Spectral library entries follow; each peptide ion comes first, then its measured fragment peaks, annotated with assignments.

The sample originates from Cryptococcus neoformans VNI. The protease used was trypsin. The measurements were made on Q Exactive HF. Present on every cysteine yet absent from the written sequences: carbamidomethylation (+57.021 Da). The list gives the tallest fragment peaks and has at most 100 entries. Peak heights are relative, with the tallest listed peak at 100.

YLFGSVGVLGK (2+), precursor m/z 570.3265
• (70.0657 5)
• (72.0813 5) immonium V
• (86.0969 23) immonium L/I
• (115.0867 1)
• (120.0808 13) immonium F
• (129.1023 2) y1-H2O
• (130.0650 2)
• (136.0755 64) immonium Y
• (147.1126 3) y1
• (159.0914 3)
• (171.1490 2)
• (183.1487 1)
• (187.1074 1) y2-NH3
• (199.1438 1)
• (204.1339 8) y2
• (205.0969 3) internal FG
• (219.1126 6)
• (229.1179 1)
• (233.1648 3) internal LF-CO
• (249.1593 100) a2
• (256.1647 1) internal VGV
• (261.1588 2) internal LF
• (267.1154 10)
• (277.1542 44) b2
• (288.1338 1)
• (295.1107 3)
• (317.2178 8) y3
• (327.2023 2) internal GVLG
• (361.6744 2)
• (379.2007 2)
• (387.2015 2)
• (416.2849 2) y4
• (424.2218 2) b3
• (430.2641 2)
• (432.2527 2) y9^2
• (440.2865 1)
• (473.3076 7) y5
• (529.2763 2)
• (531.3122 2)
• (572.3773 4) y6
• (603.3701 2)
• (625.2900 1)
• (642.3584 1)
• (659.4071 3) y7
• (716.4287 16) y8
• (732.4116 2)
• (802.4309 1)
• (845.4926 2) y9-H2O
• (863.4965 18) y9
Posterior probability: 99%